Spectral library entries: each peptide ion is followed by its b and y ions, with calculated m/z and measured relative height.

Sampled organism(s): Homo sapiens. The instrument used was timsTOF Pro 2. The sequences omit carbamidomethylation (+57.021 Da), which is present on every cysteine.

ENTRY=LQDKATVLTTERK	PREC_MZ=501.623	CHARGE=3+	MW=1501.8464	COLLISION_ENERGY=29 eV
242.150 = 37% [b2]
329.182 = 32% [b6²⁺]
357.177 = 9% [b3]
432.257 = 19% [y3]
509.798 = 26% [y9²⁺]
533.304 = 45% [y4]
556.309 = 7% [b5]
600.827 = 30% [b11²⁺]
631.359 = 17% [y11²⁺]
634.352 = 100% [y5]
657.357 = 38% [b6]
747.436 = 24% [y6]
756.425 = 33% [b7]
846.504 = 15% [y7]
869.509 = 16% [b8]
947.552 = 8% [y8]
1018.589 = 36% [y9]
1146.684 = 19% [y10]
//

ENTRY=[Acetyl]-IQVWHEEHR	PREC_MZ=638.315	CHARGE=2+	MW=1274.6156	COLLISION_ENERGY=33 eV
312.178 = 100% [y2]
441.220 = 16% [y3]
570.263 = 40% [y4]
707.322 = 18% [y5]
893.401 = 95% [y6]
992.470 = 34% [y7]
1120.528 = 32% [y8]
//

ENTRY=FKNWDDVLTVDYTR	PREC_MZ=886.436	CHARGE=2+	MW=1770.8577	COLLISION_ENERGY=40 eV
276.171 = 68% [b2]
390.214 = 45% [b3]
439.230 = 73% [y3]
554.257 = 38% [y4]
691.320 = 18% [b5]
754.373 = 62% [y6]
806.347 = 38% [b6]
966.525 = 41% [y8]
1018.499 = 20% [b8]
1081.552 = 64% [y9]
1196.579 = 46% [y10]
1382.659 = 100% [y11]
1496.702 = 20% [y12]
//

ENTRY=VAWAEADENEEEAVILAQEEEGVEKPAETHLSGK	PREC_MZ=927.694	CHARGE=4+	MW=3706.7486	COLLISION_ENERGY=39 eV
357.192 = 99% [b3]
404.250 = 83% [y4]
421.722 = 75% [y8²⁺]
428.229 = 62% [b4]
534.296 = 32% [y10²⁺]
541.309 = 51% [y5]
557.272 = 65% [b5]
628.309 = 29% [b6]
642.357 = 34% [y6]
648.351 = 42% [y12²⁺]
743.336 = 29% [b7]
805.905 = 52% [y15²⁺]
870.426 = 60% [y16²⁺]
934.455 = 34% [y17²⁺]
939.489 = 48% [y9]
969.974 = 29% [y18²⁺]
986.421 = 42% [b9]
1026.516 = 77% [y19²⁺]
1067.584 = 56% [y10]
1083.058 = 64% [y20²⁺]
1132.592 = 31% [y21²⁺]
1232.632 = 16% [y23²⁺]
1244.507 = 13% [b11]
1352.717 = 100% [y13]
1361.675 = 17% [y25²⁺]
1373.549 = 43% [b12]
1444.586 = 45% [b13]
1481.759 = 52% [y14]
1543.655 = 60% [b14]
1610.802 = 13% [y15]
1640.771 = 13% [y30²⁺]
1656.739 = 30% [b15]
//

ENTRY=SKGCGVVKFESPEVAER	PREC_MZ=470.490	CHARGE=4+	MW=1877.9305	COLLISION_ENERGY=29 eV
273.156 = 30% [b3]
375.199 = 64% [y3]
433.186 = 45% [b4]
474.267 = 100% [y4]
482.258 = 7% [b9²⁺]
490.208 = 53% [b5]
589.276 = 18% [b6]
590.295 = 76% [b11²⁺]
603.310 = 27% [y5]
688.345 = 11% [b7]
700.362 = 26% [y6]
703.343 = 9% [b13²⁺]
816.440 = 10% [b8]
//